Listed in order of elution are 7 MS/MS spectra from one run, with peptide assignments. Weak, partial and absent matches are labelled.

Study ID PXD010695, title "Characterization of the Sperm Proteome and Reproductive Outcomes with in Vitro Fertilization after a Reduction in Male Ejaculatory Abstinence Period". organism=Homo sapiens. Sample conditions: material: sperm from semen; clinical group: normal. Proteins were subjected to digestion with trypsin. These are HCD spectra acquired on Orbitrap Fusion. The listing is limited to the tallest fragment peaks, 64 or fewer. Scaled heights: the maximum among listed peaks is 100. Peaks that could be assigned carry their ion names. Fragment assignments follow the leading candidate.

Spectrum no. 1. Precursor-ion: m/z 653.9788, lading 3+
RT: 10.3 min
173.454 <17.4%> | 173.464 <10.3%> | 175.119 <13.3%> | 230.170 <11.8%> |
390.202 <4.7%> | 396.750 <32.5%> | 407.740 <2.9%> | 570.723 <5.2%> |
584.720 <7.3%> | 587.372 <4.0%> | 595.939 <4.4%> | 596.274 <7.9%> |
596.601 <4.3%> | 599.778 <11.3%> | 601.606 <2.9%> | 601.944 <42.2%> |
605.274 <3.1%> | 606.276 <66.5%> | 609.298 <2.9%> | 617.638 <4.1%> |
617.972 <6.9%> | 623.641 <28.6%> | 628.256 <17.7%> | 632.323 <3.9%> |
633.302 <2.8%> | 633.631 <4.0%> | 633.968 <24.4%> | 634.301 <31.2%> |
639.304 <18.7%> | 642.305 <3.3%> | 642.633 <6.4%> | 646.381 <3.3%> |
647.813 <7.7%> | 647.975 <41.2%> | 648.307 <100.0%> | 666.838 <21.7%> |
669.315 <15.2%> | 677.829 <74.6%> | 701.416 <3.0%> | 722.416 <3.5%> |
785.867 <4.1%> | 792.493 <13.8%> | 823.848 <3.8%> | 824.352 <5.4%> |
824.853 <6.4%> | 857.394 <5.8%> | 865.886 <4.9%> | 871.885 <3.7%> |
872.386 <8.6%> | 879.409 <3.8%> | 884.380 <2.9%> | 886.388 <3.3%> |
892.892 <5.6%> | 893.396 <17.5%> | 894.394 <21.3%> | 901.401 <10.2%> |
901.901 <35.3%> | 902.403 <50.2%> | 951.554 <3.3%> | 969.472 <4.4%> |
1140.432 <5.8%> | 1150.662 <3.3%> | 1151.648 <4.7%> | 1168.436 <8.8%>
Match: not identified

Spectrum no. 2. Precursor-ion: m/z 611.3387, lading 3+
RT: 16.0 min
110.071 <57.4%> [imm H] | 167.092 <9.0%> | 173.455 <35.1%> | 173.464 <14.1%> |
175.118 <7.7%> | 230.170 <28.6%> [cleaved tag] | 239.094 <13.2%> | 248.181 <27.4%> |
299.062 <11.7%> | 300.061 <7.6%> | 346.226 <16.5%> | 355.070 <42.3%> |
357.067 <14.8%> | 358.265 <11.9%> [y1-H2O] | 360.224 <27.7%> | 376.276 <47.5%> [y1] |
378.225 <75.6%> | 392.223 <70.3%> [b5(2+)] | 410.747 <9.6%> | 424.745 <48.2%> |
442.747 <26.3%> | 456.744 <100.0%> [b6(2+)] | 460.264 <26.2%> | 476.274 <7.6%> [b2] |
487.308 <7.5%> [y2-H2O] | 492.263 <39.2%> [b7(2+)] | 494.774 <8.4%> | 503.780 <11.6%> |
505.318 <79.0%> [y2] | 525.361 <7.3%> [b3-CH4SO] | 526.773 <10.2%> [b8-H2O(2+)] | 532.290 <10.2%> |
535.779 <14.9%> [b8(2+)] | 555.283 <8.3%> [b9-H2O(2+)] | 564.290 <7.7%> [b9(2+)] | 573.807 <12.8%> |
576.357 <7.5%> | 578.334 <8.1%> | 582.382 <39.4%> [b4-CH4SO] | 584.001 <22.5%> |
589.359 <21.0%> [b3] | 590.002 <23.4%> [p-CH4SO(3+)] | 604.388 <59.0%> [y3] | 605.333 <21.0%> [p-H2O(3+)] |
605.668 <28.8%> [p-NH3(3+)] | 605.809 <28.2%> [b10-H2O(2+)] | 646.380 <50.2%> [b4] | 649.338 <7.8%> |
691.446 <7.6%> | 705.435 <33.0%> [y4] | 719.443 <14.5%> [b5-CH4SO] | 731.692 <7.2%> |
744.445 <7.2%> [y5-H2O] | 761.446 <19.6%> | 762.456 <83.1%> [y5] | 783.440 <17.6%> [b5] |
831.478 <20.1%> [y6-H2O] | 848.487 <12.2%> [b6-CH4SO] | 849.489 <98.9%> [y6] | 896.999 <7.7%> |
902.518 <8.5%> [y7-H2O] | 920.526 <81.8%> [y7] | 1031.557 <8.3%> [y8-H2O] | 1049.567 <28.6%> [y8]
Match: (tmt)-M(ox)VLGHEASGTVEK(tmt) (0.99)
Theoretical neutral mass: 1830.9915 Da

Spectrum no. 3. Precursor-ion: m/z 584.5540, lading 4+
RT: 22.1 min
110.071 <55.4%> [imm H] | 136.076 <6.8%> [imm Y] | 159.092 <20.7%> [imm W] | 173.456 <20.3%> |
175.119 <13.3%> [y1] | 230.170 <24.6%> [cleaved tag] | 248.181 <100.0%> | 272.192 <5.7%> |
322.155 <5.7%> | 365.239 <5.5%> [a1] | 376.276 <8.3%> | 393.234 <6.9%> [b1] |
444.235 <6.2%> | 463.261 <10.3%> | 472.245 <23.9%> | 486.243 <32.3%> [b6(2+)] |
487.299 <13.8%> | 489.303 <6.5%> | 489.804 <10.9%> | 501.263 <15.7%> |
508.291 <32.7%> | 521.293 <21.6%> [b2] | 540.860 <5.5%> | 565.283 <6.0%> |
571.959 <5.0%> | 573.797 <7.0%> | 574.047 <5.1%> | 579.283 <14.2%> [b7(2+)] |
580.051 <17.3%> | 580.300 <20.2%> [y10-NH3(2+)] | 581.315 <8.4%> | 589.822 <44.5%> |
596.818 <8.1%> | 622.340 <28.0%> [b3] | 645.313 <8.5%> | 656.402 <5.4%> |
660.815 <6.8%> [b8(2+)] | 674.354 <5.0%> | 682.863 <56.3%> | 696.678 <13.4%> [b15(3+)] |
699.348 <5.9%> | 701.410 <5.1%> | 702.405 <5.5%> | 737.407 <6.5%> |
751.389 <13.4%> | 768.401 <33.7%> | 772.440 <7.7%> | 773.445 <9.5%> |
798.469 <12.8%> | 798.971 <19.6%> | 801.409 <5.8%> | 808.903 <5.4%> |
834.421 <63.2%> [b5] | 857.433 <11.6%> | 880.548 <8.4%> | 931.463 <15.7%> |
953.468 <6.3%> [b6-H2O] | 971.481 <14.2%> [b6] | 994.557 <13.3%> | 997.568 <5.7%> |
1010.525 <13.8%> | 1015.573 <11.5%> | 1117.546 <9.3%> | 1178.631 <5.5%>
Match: (tmt)-YQTPDHWYPSDLQARAR with an M+2 precursor (0.90)
Theoretical neutral mass: 2332.1552 Da

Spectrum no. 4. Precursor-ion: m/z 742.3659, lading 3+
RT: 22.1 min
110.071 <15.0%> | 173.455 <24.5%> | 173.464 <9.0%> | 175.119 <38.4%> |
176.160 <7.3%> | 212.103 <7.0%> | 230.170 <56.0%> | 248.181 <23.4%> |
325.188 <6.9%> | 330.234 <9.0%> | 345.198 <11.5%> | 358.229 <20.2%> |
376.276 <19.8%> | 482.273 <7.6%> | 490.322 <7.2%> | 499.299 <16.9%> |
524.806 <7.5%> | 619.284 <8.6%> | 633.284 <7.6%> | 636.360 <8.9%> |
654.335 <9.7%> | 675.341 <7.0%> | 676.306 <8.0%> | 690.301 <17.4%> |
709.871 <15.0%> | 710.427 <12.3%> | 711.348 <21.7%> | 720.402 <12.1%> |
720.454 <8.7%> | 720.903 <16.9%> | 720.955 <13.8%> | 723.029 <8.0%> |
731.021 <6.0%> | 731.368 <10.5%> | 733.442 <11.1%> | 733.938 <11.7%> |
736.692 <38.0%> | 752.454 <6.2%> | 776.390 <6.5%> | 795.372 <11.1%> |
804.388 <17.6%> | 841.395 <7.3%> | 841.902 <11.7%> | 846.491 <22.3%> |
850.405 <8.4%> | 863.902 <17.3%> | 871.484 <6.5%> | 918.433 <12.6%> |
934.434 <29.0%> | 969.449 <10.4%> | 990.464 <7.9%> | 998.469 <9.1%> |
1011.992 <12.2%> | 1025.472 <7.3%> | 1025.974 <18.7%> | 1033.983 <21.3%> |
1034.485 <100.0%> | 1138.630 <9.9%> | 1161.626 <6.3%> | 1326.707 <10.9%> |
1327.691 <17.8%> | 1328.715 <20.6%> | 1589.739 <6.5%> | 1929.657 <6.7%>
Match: none found

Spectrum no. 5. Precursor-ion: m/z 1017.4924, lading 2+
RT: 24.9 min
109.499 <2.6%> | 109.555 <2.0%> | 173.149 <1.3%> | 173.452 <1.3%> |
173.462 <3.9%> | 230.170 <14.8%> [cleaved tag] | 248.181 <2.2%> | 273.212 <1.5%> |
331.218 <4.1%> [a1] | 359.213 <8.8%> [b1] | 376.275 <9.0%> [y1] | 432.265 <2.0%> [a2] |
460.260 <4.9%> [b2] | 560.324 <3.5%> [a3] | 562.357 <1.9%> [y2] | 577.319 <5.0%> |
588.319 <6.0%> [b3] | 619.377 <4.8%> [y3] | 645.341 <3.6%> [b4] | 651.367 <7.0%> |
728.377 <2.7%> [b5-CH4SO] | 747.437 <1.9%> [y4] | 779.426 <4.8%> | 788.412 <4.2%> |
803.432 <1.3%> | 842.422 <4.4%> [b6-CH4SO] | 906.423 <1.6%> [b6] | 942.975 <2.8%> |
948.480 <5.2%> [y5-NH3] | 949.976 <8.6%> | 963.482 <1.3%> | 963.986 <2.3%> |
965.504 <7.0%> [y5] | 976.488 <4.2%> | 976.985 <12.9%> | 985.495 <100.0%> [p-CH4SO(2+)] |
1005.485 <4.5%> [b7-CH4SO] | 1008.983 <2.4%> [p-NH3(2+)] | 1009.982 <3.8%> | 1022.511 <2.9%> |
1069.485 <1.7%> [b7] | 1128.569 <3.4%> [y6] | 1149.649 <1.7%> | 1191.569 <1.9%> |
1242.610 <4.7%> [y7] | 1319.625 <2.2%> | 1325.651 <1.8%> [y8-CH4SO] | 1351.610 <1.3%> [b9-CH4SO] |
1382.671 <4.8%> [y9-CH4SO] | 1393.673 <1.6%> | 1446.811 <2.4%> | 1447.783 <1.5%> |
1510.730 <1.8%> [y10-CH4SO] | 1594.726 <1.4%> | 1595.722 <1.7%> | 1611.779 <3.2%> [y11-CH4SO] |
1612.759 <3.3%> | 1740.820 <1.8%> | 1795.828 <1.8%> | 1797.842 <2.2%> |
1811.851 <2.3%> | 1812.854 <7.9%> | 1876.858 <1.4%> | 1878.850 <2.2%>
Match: (tmt)-ETQGM(ox)NYW(diox)QGWK(tmt) (0.70) or (tmt)-ETQGM(ox)NYWQGW(diox)K(tmt) (0.10)

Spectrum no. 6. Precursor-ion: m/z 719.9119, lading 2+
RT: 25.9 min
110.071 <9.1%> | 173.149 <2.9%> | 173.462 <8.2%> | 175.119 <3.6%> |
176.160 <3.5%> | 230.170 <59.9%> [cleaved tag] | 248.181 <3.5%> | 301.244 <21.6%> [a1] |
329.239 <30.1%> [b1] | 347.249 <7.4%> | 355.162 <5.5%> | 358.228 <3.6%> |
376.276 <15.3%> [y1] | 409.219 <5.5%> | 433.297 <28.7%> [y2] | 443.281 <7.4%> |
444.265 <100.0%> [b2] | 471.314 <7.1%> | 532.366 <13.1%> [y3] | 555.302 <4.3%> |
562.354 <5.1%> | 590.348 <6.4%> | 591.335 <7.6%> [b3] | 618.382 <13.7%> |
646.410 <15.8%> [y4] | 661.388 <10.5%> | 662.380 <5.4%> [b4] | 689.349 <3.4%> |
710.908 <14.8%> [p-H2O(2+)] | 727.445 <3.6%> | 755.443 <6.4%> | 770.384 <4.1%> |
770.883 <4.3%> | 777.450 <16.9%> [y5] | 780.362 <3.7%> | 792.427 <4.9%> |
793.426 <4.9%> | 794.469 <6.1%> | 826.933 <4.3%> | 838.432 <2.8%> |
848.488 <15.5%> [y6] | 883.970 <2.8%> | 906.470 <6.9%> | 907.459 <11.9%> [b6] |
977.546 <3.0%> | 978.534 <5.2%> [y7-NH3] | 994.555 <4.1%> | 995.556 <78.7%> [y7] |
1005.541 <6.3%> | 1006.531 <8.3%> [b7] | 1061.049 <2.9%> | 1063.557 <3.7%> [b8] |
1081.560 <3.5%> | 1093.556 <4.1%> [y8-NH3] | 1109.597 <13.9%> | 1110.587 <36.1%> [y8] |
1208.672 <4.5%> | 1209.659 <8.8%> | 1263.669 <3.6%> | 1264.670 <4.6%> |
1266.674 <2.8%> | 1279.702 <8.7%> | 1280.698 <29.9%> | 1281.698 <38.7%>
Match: (tmt)-VN(deam)FAMNVGK(tmt) (0.98)
Theoretical neutral mass: 1437.8056 Da

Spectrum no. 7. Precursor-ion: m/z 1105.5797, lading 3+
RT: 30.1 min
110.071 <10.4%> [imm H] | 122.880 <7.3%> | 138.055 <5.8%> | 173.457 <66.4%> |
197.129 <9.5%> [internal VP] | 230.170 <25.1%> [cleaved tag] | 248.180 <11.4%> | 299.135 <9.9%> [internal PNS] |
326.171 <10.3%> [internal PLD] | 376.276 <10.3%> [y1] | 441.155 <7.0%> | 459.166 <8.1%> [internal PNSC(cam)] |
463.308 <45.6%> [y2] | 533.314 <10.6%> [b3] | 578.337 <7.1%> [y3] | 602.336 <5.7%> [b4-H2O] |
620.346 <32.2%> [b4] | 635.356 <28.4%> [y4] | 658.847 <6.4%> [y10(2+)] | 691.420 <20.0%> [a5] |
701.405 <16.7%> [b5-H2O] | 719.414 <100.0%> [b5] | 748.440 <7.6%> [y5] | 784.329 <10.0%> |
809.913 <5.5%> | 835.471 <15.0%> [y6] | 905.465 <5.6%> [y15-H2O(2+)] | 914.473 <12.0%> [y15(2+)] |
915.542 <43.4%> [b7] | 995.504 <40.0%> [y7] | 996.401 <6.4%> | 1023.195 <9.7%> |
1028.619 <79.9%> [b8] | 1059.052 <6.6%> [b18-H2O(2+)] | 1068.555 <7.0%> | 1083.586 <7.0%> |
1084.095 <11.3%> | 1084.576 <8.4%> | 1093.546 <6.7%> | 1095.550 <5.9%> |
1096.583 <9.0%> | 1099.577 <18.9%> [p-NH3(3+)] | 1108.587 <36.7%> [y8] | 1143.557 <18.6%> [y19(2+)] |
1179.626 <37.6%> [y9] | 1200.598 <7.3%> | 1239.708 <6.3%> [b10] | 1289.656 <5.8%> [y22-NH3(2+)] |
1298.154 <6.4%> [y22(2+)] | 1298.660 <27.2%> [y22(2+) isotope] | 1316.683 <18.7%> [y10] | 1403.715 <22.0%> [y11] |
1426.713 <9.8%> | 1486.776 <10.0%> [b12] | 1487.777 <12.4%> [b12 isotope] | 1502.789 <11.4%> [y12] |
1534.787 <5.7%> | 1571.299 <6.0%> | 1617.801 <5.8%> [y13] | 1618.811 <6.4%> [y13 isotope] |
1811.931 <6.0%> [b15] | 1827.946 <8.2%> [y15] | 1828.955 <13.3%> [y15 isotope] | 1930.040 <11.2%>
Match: (tmt)-TTTSVPVLPNSC(cam)PLDVSHAIC(cam)SIGDSK(tmt) with an M+1 precursor (0.99)
Theoretical neutral mass: 3312.7100 Da